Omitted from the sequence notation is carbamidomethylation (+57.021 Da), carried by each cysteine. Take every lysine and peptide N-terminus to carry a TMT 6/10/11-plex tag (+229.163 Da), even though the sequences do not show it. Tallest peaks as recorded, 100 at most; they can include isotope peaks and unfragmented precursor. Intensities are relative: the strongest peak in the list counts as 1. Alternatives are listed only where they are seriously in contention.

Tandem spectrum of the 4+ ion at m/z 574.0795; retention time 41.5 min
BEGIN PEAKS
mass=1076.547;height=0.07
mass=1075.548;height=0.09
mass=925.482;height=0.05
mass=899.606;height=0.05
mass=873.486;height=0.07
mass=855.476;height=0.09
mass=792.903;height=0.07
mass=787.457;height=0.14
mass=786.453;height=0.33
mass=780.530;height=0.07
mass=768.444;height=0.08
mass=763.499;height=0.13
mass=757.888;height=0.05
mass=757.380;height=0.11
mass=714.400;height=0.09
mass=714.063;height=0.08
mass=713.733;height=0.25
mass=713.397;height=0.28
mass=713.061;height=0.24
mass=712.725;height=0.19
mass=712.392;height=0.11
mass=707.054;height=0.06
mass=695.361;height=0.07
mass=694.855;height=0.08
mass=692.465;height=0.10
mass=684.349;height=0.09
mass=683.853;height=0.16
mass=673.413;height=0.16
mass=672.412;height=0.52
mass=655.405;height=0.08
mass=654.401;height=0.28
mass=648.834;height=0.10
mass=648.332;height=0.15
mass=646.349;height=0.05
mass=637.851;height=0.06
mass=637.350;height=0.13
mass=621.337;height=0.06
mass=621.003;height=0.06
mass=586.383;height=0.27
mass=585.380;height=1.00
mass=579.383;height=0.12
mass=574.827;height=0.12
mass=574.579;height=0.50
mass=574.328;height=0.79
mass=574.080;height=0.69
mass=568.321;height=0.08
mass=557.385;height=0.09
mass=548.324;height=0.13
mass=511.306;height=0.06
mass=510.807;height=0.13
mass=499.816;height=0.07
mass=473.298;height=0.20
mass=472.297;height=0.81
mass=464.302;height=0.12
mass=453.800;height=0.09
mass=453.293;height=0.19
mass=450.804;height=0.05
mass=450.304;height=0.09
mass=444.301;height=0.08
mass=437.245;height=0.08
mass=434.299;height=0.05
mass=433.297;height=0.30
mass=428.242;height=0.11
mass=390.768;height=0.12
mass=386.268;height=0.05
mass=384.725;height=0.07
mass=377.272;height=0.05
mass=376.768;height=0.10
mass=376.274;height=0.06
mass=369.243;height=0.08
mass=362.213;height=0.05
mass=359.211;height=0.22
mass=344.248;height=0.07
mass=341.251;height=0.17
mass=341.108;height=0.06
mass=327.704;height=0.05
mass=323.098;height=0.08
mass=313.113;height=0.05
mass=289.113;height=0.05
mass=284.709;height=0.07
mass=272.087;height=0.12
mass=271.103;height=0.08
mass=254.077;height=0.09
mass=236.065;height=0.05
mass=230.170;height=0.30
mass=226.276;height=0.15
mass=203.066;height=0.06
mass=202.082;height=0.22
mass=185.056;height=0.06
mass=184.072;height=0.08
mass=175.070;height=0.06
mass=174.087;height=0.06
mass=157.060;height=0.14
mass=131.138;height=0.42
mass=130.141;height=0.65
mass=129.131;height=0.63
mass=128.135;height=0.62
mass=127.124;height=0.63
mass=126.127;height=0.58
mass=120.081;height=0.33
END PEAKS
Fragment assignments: 574.328 = p⁴⁺ M+1; 574.080 = p⁴⁺; 130.141 = tag reporter; 129.131 = tag reporter; 127.124 = tag reporter; 128.135 = tag reporter; 126.127 = tag reporter; 574.579 = p⁴⁺ M+2; 131.138 = tag reporter; 120.081 = immonium F; 230.170 = intact tag; 433.297 = y2; 453.293 = y4²⁺; 683.853 = y8²⁺; 648.332 = y7²⁺; 548.324 = y3; 510.807 = y5²⁺; 637.350 = b9²⁺; 763.499 = b5-NH3; 574.827 = p⁴⁺ M+3; 390.768 = b5²⁺; 579.383 = b3-NH3; 464.302 = b6²⁺; 757.380 = y9²⁺; 692.465 = b4-NH3; 648.834 = y7²⁺ M+1; 684.349 = y8²⁺ M+1; 694.855 = b10²⁺; 568.321 = y6²⁺; 792.903 = y10²⁺; 695.361 = b10²⁺ M+1; 873.486 = b11²⁺; 780.530 = b5; 499.816 = b7²⁺; 637.851 = b9²⁺ M+1; 621.337 = b12³⁺ M+1; 511.306 = y5²⁺ M+1; 621.003 = b12³⁺; 376.274 = y1; 757.888 = y9²⁺ M+1; 434.299 = y2 M+1; 386.268 = b1
Best hit: RPLLAFACDDKDGK
P(correct): 0.99
Could also be: none
Mods: only the fixed ones
Molecular formula: C93[13C]12H172N23[15N]3O28S
Calculated monoisotopic mass: 2292.2869 Da
Precursor error: +0.9 ppm
Cleavages seen: 11 of 13
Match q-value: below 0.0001
Source protein: THO complex subunit 3 (THOC3, Q96J01)
Protein positions: 319-332
Neutral mass: 2292.289 Da

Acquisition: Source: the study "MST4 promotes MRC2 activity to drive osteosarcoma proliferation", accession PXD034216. The sample is from Homo sapiens. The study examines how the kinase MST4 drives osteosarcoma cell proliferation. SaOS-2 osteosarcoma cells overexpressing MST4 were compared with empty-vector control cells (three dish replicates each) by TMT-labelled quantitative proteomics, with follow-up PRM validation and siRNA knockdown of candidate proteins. Protease used: trypsin. Data were collected with HCD fragmentation on Orbitrap Fusion.